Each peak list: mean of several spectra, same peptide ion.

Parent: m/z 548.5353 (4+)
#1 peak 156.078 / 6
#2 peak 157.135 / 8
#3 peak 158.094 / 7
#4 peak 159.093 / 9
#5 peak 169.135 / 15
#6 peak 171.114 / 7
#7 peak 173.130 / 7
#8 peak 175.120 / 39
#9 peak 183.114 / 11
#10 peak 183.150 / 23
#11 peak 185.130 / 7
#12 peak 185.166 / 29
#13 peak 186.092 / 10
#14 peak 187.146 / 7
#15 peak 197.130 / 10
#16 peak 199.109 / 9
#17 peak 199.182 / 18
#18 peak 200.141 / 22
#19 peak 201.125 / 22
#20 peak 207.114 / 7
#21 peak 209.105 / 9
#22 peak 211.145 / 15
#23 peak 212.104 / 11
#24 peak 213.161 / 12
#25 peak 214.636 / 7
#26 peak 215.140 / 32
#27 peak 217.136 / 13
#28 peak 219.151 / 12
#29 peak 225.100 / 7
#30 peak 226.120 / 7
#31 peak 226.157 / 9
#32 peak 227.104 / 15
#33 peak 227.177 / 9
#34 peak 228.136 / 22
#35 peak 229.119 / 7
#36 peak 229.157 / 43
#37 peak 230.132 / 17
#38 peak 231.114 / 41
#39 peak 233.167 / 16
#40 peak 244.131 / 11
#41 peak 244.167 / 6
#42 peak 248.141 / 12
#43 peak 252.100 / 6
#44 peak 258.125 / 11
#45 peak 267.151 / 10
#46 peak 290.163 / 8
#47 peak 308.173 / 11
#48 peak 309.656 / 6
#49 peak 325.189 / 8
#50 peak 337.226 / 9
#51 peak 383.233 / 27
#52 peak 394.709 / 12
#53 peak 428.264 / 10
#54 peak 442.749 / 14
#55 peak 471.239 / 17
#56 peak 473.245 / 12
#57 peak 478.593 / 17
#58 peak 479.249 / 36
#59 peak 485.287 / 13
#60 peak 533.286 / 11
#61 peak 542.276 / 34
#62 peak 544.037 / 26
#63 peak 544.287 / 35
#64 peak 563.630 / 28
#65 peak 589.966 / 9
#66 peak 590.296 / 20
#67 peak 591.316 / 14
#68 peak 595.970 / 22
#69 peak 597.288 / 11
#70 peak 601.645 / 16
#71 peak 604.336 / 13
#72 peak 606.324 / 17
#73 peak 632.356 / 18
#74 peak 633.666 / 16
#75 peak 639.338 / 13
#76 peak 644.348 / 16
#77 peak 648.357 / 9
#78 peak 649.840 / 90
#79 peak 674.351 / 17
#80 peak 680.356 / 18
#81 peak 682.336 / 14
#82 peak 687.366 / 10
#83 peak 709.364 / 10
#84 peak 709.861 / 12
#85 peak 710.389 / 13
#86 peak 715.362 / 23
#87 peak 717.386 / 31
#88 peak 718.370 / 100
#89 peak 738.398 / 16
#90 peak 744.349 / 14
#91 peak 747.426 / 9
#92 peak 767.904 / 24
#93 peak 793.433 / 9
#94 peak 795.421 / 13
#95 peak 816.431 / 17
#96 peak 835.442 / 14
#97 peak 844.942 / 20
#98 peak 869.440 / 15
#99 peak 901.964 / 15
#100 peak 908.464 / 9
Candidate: QFLNGPVHSFRFEFGPGVR (0.99)
Modifications: none
Calculated mass: 2190.1123 Da
Share of listed intensity explained: 40%
Cleavages seen: 13 of 18
Organism: Escherichia coli
Fragment assignments: y1-NH3 = 158.094 | y1 = 175.120 | internal-GPG = 212.104 | y4(2+) = 214.636 | a2 = 248.141 | b2-H2O = 258.125 | y4 = 428.264 | internal-VHSF = 471.239 | y12(3+) = 479.249 | y5 = 485.287 | b5-H2O = 542.276 | p-H2O(4+) = 544.037 | p-NH3(4+) = 544.287 | y15(3+) = 563.630 | y16(3+) = 601.645 | y10(2+) = 606.324 | y6 = 632.356 | y17(3+) = 639.338 | y11(2+) = 649.840 | y12-H2O(2+) = 709.364 | y12-NH3(2+) = 709.861 | y12(2+) = 718.370 | b7-H2O = 738.398 | y13(2+) = 767.904 | y14(2+) = 816.431 | y15(2+) = 844.942 | y16(2+) = 901.964 | y8 = 908.464

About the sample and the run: Sample organism: Escherichia coli. For these spectra the fragmentation method was HCD.